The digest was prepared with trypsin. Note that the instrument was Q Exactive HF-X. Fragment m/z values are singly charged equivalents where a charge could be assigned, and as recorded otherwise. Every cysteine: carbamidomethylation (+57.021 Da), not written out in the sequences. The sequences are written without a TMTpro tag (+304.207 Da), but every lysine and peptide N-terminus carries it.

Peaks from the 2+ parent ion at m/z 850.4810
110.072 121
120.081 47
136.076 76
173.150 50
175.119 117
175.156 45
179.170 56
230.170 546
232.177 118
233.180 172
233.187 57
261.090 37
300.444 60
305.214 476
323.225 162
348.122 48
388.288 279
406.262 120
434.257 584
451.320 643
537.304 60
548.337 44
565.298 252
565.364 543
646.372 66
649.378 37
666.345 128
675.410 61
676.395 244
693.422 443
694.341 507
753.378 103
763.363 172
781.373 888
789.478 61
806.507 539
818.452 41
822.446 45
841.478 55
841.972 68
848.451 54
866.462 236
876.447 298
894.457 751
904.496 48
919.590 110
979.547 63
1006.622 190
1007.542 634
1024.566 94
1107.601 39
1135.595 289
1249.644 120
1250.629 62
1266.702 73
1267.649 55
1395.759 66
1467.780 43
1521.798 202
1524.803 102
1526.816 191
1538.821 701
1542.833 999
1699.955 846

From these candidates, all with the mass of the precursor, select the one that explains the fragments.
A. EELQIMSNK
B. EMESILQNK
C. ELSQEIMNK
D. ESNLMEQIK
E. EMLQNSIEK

B (EMESILQNK). Matching the b and y ions to the spectrum gives 8 for A, 15 for B, 6 for C, 4 for D and 5 for E.

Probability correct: 99%
Peak labels:
m/z 261.09: internal ME
m/z 305.21: whole tag
m/z 348.12: internal MES
m/z 406.26: a1
m/z 434.26: b1
m/z 451.32: y1
m/z 537.30: a2
m/z 548.34: y2-NH3
m/z 565.30: b2
m/z 565.36: y2
m/z 666.35: a3
m/z 675.41: y3-H2O
m/z 676.40: y3-NH3
m/z 693.42: y3
m/z 694.34: b3
m/z 753.38: a4
m/z 763.36: b4-H2O
m/z 781.37: b4
m/z 789.48: y4-NH3
m/z 806.51: y4
m/z 841.48: precursor-H2O++
m/z 841.97: precursor-NH3++
m/z 866.46: a5
m/z 876.45: b5-H2O
m/z 894.46: b5
m/z 919.59: y5
m/z 979.55: a6
m/z 1006.62: y6
m/z 1007.54: b6
m/z 1107.60: a7
m/z 1135.60: b7
m/z 1249.64: b8
m/z 1266.70: y8
m/z 1699.96: precursor